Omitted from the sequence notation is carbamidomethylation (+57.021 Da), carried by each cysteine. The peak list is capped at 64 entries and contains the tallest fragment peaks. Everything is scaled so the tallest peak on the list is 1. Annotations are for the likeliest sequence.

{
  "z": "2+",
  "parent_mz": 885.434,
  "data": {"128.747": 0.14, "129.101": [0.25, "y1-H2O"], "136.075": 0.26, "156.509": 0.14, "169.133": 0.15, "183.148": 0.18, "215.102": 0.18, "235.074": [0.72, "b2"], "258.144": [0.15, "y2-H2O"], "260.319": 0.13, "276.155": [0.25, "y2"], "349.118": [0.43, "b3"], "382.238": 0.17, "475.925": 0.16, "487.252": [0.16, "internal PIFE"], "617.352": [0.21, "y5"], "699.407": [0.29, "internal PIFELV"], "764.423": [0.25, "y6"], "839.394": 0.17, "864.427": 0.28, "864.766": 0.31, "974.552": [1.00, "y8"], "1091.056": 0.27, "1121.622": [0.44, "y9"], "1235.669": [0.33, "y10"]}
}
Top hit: M(ox)SNWNFPIFELVEK
Assignment confidence: 99%
Chemical formula: C83H120N18O23S
Explained intensity: 64%
Bonds covered: 8 of 13
Protein match: cGMP-inhibited 3',5'-cyclic phosphodiesterase 3B (PDE3B, Q13370)
Taxon: Homo sapiens
Measured neutral mass: 1768.853 Da

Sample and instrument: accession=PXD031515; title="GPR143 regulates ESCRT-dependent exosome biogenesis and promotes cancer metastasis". Organism(s): Homo sapiens. The instrument was Q Exactive.